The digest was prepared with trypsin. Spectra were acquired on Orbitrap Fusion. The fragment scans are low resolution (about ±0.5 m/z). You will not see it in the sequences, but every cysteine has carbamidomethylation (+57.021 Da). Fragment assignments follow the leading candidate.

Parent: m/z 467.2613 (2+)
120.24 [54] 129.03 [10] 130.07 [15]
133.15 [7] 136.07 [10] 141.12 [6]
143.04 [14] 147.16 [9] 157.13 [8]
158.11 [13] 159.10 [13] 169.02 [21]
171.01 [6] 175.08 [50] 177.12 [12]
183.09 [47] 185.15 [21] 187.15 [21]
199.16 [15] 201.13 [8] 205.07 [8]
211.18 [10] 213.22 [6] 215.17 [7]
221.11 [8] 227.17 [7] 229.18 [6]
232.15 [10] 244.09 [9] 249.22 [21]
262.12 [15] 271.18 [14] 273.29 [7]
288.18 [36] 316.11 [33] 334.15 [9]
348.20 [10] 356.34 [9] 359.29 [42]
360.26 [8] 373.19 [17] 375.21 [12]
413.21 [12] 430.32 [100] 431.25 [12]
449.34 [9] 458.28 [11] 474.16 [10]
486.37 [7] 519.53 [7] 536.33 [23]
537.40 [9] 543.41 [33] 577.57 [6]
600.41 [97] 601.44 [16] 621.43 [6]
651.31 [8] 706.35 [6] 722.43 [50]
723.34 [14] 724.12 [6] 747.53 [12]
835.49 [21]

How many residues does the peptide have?
9 residues in total.

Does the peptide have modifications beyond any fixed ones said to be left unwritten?
No, there is none to report.

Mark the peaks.
430.32: y4, 600.41: y6, 120.24: imm F, 175.08: y1, 359.29: y3, 288.18: y2, 316.11: b3-H2O, 543.41: y5, 169.02: b2-H2O, 187.15: b2, 373.19: b4-H2O, 601.44: y6 isotope, 271.18: y2-NH3, 158.11: y1-NH3, 747.53: y7, 431.25: y4 isotope, 458.28: precursor-H2O^2, 334.15: b3, 157.13: y1-H2O, 360.26: y3 isotope, 486.37: b5-H2O

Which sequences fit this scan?
EGFGLAALR
Match confidence: 99%